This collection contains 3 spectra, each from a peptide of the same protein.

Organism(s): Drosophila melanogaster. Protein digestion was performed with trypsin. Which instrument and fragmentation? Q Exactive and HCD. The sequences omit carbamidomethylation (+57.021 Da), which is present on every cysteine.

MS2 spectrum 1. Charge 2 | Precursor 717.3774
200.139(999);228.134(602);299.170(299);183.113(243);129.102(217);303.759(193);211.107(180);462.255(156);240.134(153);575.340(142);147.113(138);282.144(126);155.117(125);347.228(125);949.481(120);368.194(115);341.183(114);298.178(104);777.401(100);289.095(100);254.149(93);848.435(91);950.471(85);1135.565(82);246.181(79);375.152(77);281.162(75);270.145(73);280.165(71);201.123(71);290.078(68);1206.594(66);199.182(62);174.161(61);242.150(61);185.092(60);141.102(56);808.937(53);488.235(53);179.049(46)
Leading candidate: NLASVTASDLDTVK
P(correct): 0.99
Other candidates: none found
Interpreted peaks: 147.113 y1, 246.181 y2, 347.228 y3, 462.255 y4, 575.340 y5, 777.401 y7, 848.435 y8, 949.481 y9, 228.134 b2, 299.170 b3, 129.102 y1-18, 211.107 b2-17, 281.162 b3-18, 282.144 b3-17, 368.194 b4-18, 200.139 a2, 183.113 internal VT-18, 201.123 internal VT, 375.152 internal TASD

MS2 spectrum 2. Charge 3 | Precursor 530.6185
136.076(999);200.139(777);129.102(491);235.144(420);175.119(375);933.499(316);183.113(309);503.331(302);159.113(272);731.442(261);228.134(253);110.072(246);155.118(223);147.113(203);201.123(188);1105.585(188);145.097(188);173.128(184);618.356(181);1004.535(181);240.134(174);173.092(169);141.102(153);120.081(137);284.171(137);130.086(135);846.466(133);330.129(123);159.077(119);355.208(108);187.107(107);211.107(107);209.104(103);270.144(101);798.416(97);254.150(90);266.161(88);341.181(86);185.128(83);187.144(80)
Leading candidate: NLASVTASDLDTVKR
P(correct): 0.90
Other candidates: none found
Interpreted peaks: 175.119 y1, 503.331 y4, 618.356 y5, 731.442 y6, 846.466 y7, 933.499 y8, 1004.535 y9, 1105.585 y10, 228.134 b2, 211.107 b2-17, 200.139 a2

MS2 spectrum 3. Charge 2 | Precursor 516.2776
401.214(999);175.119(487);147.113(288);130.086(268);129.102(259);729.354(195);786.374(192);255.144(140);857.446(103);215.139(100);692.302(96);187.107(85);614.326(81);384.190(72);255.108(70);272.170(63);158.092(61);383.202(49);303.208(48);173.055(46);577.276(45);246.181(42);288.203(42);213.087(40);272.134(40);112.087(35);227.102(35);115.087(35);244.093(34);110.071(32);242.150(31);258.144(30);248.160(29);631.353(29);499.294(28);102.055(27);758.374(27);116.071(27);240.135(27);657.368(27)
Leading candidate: DRITAGDGVK
P(correct): 0.99
Other candidates: none found
Interpreted peaks: 147.113 y1, 246.181 y2, 303.208 y3, 272.134 b2, 614.326 b6, 729.354 b7, 786.374 b8, 129.102 y1-18, 130.086 y1-17, 255.108 b2-17, 758.374 a8, 244.093 internal AGD, 112.087 R-17 immonium

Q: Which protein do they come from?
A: Bifunctional phosphoribosylaminoimidazole carboxylase/phosphoribosylaminoimidazole succinocarboxamide synthetase (Paics, Q9I7S8).

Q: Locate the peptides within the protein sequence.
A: DRITAGDGVK (42-51), NLASVTASDLDTVK (237-250), NLASVTASDLDTVKR (237-251).

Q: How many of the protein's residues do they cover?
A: Covered: 25 of 429 residues = 6%.